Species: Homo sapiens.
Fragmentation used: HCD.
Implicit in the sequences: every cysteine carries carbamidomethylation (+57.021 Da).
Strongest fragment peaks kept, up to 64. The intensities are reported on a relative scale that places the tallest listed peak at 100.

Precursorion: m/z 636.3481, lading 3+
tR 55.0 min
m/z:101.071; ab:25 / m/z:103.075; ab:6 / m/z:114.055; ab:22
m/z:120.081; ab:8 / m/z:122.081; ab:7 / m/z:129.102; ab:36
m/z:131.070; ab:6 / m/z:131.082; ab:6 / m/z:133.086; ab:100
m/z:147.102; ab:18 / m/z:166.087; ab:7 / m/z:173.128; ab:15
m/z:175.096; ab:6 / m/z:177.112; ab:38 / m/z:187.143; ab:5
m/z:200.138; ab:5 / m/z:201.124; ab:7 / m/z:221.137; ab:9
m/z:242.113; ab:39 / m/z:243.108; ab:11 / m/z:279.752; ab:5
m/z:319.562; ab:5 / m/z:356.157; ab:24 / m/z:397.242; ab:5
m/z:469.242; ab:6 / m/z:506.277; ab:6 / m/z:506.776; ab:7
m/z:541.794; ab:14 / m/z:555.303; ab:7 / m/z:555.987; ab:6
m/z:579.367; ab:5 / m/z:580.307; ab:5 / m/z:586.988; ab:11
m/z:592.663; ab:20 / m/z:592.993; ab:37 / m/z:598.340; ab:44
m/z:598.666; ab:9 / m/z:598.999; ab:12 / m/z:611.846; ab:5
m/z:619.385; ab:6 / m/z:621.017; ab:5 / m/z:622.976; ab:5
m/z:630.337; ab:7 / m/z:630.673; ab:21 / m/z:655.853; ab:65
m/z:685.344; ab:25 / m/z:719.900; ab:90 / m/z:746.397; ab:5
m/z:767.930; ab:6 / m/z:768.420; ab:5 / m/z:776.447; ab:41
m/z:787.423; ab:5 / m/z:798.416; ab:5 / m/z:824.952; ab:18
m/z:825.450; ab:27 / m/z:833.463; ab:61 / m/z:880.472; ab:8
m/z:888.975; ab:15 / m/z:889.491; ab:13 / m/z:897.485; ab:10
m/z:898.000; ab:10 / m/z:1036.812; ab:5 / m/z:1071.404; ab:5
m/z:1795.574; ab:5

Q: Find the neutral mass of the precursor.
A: A neutral mass of 1906.022 Da follows from (m/z − 1.00728) × 3.

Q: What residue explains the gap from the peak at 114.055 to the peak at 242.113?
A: The difference is 128.058, which corresponds to glutamine (Q), residue mass 128.059.

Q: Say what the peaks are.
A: 685.344: y7, 798.416: y8 +L, 506.277: y10²⁺ +GR, 541.794: y11²⁺ +A, 598.340: y12²⁺ +L, 655.853: y13²⁺ +D, 719.900: y14²⁺ +K, 776.447: y15²⁺ +L, 833.463: y16²⁺ +N, 897.485: y17²⁺ +Q, 598.666: y17³⁺, 114.055: b1 +[Acetyl]-A, 242.113: b2 +Q, 356.157: b3 +N, 469.242: b4 +L, 825.450: b7 +KDL, 555.303: b10²⁺ +AGR, 611.846: b11²⁺ +L, 767.930: y15-NH3²⁺, 824.952: y16-NH3²⁺, 888.975: y17-NH3²⁺, 580.307: b5-NH3, 630.337: precursor-H2O³⁺, 630.673: precursor-NH3³⁺, 243.108: internal QN, 101.071: Imm-Q, 506.776: y10²⁺ M+1, 598.999: y17³⁺ M+1

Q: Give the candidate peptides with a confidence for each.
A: [Acetyl]-AQNLKDLAGRLPAGPRGM
Reliability: almost certain, 99%